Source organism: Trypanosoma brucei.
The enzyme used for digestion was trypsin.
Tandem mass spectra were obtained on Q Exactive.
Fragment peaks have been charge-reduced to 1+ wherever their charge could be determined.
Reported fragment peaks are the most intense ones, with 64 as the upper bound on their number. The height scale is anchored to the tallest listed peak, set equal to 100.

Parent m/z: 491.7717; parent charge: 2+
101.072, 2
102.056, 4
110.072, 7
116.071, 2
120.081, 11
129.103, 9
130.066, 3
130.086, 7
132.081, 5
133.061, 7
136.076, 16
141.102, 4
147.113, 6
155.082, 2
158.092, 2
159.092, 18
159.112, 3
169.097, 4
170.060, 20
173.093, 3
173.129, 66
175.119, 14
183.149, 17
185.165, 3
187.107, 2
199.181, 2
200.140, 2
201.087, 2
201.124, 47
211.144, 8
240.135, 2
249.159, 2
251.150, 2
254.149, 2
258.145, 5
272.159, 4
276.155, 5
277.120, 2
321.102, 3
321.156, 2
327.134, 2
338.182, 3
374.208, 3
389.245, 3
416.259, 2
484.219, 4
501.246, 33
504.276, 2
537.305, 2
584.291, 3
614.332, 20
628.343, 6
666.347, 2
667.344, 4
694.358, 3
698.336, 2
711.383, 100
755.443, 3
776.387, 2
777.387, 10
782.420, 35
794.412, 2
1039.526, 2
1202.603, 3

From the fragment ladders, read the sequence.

Precursor at m/z 491.7717 and 2+, hence neutral mass 981.529 Da.

Starting from water plus a proton (19.018), the y series reads from the C-terminus:
y1 175.119: +156.101 = R
y2 338.182: +163.063 = Y
y3 501.246: +163.064 = Y
y4 614.332: +113.086 = L/I
y5 711.383: +97.051 = P
y6 782.420: +71.037 = A
From the end of the y ladder to the whole peptide (MH+): 200.12 = possibly L/I + S, or T + V

The b series goes from the N-terminus, and its starting value is a proton (1.007):
b2 201.124: +200.117 = possibly L/I + S, or T + V
b3 272.159: +71.035 = A

Combined: [200.117]APLYYR. These steps give only the mass of each gap. Read L as L or I.

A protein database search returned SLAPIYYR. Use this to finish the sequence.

200.117: SL, 200.116 by calculation
Its calculated mass is 981.528 Da, and the precursor gives 981.529.

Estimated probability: 99%
Labelled peaks: 175.119 [y_1], 338.182 [y_2], 501.246 [y_3], 614.332 [y_4], 711.383 [y_5], 782.420 [y_6], 201.124 [b_2], 272.159 [b_3], 158.092 [y_1-NH3], 321.156 [y_2-NH3], 484.219 [y_3-NH3], 694.358 [y_5-NH3], 254.149 [b_3-H2O], 173.129 [a_2], 141.102 [int. AP-CO], 169.097 [int. AP], 183.149 [int. PI-CO], 211.144 [int. PI], 327.134 [int. YY], 374.208 [int. PIY], 136.076 [imm. Y]